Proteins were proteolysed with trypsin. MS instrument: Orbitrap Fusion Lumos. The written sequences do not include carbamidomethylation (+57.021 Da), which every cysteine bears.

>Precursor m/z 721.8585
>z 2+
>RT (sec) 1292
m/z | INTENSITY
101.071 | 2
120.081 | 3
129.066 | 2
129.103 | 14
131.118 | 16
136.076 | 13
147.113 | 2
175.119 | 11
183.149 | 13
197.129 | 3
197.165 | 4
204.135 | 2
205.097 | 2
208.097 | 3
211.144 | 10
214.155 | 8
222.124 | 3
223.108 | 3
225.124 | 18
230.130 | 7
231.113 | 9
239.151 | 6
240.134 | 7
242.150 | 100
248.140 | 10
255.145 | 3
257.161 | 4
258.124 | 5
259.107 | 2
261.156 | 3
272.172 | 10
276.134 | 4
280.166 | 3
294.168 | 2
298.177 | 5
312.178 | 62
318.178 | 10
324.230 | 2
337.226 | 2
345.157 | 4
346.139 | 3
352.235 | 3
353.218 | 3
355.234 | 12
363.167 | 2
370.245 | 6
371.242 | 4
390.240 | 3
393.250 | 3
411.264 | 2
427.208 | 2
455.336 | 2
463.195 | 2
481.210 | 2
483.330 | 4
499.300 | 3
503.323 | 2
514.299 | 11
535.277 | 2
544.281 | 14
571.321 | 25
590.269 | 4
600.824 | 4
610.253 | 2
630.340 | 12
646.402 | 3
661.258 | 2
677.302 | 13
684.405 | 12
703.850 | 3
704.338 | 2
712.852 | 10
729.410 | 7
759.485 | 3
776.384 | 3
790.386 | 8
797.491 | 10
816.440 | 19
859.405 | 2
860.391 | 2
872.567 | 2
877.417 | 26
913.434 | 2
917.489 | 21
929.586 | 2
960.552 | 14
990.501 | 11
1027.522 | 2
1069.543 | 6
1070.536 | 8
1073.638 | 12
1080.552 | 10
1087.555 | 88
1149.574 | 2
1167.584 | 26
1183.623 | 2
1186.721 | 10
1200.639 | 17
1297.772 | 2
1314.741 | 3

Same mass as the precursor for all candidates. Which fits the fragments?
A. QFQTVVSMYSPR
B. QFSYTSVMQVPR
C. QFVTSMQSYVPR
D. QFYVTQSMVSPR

Result: B, QFSYTSVMQVPR. b and y ions matched to peaks: 4 for A, 12 for B, 5 for C and 4 for D.

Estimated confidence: firm
Matched peaks:
mz,ion
175.12,y1
272.17,y2
371.24,y3
499.30,y4
630.34,y5
729.41,y6
816.44,y7
917.49,y8
1080.55,y9
1167.58,y10
276.13,b2
363.17,b3
255.15,y2-NH3
1149.57,y10-H2O
258.12,b2-H2O
259.11,b2-NH3
345.16,b3-H2O
346.14,b3-NH3
610.25,b5-NH3
101.07,a1
248.14,a2
712.85,prec-H2O 2+
120.08,immonium F
136.08,immonium Y
Probably mixed in: KQILYLLGPVGGGK [z=2] - y1 147.11, y2 204.14, b2 257.16, y3 261.16, y4 318.18, b3 370.25, b4 483.33, y6 514.30, y7 571.32, y8 684.41, y9 797.49, b7 872.57, b8 929.59, y10 960.55, y11 1073.64, y12 1186.72